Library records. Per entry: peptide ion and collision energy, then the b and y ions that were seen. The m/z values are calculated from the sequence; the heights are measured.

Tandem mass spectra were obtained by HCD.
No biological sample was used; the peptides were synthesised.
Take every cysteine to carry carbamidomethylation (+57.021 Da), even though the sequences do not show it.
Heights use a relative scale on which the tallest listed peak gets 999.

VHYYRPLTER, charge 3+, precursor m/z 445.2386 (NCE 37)
175.119	320	y1
237.135	240	b2
304.162	30	y2
308.177	50	y5++
386.227	30	y6++
400.198	30	b3
405.209	90	y3
467.759	260	y7++
518.293	60	y4
549.291	999	y8++
580.298	20	b9++
615.346	460	y5
617.820	110	y9++

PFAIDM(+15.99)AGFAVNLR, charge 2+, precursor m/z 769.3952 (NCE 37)
175.119	190	y1
245.128	989	b2
288.203	50	y2
316.166	999	b3
402.246	110	y3
429.250	40	b4
501.314	80	y4
544.277	60	b5
572.352	160	y5
719.420	110	y6
776.441	430	y7
847.478	410	y8
994.514	100	y9
1109.541	140	y10
1222.625	40	y11
1293.662	50	y12

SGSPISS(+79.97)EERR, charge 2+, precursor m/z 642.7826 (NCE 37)
145.061	380	b2
175.119	999	y1
232.093	280	b3
329.146	260	b4
331.220	549	y2
442.230	180	b5
460.263	170	y3
527.240	210	y8++
843.336	90	y6

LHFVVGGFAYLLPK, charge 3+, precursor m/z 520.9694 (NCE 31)
147.113	80	y1
244.166	999	y2
251.150	190	b2
317.202	50	y5++
355.703	20	b7++
357.250	280	y3
398.219	330	b3
426.255	30	y7++
429.237	20	b8++
464.756	10	b9++
470.334	280	y4
483.276	30	y9++
497.287	270	b4
596.355	120	b5
633.397	549	y5
653.377	70	b6
704.434	549	y6
710.398	579	b7
851.503	50	y7
857.467	250	b8
908.524	30	y8
928.504	170	b9
965.545	80	y9
1091.567	50	b10
1204.651	10	b11

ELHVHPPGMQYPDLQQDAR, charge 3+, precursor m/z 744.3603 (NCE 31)
175.119	80	y1
240.134	10	b4++
243.134	60	b2
246.156	310	y2
309.154	10	y5++
357.190	20	b6++
361.183	50	y3
380.193	150	b3
434.227	50	b8++
471.736	330	y8++
479.261	110	b4
489.242	70	y4
499.747	90	b9++
553.267	50	y9++
563.777	230	b10++
616.320	210	b5
617.300	180	y5
645.308	50	b11++
713.373	30	b6
730.384	280	y6
751.348	30	b13++
759.854	20	y13++
808.380	250	y14++
845.411	200	y7
867.447	30	b8
876.910	20	y15++
926.444	20	y16++
942.464	999	y8
994.973	30	y17++
998.488	110	b9
1105.527	150	y9
1126.546	130	b10
1233.586	20	y10
1289.609	60	b11
1615.753	10	y14

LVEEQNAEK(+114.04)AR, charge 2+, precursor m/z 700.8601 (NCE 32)
175.119	160	y1
213.160	649	b2
246.156	220	y2
342.202	110	b3
465.741	90	y7++
471.245	170	b4
488.294	280	y3
617.337	470	y4
688.374	500	y5
802.417	899	y6
930.475	579	y7
1059.518	569	y8
1188.560	999	y9

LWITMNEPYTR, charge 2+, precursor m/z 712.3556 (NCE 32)
175.119	50	y1
276.167	20	y2
300.171	889	b2
413.255	50	b3
514.302	40	b4
536.283	360	y4
665.325	90	y5
779.368	300	y6
910.409	330	y7
1011.456	999	y8
1124.541	819	y9
1310.620	20	y10

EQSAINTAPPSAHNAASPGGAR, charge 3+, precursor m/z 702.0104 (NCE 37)
175.119	70	y1
258.108	70	b2
345.140	40	b3
416.178	30	b4
457.252	80	y5
469.234	70	y10++
544.284	60	y6
548.268	30	y12++
596.794	160	y13++
615.321	60	y7
645.321	999	y14++
680.839	50	y15++
686.358	110	y8
788.385	20	y17++
800.401	170	y9
937.460	140	y10
1008.497	60	y11
1009.495	30	b10
1095.529	70	y12
1096.527	40	b11
1192.582	230	y13
1289.635	260	y14

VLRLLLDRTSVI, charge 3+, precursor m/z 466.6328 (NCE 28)
132.102	360	y1
231.170	20	y2
298.218	10	b5++
369.261	10	b3
482.345	20	b4
490.324	20	b8++
540.848	20	b9++
575.351	130	y5
584.364	679	b10++
593.369	60	y10++
595.429	60	b5
633.898	999	b11++
649.911	90	y11++
690.378	60	y6
803.462	40	y7
823.540	20	b7

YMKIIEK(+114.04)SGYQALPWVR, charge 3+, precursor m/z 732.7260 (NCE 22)
175.119	60	y1
274.187	20	y2
279.163	50	y4++
295.111	50	b2
423.206	60	b3
435.253	40	y7++
460.267	30	y3
510.781	30	b7++
516.785	40	y8++
536.290	160	b4
545.296	30	y9++
554.297	80	b8++
557.319	999	y4
582.808	60	b9++
588.812	20	y10++
649.374	180	b5
664.339	200	b10++
670.404	300	y5
709.881	140	y11++
728.369	390	b11++
741.441	549	y6
763.887	350	b12++
774.402	150	y12++
778.417	170	b6
820.429	619	b13++
830.944	170	y13++
869.499	290	y7
887.486	140	y14++
951.533	170	y15++
1011.529	30	b16++
1017.054	20	y16++
1020.555	50	b7
1032.562	60	y8
1089.584	90	y9
1107.587	40	b8
1164.608	50	b9
1176.616	50	y10
1327.672	40	b10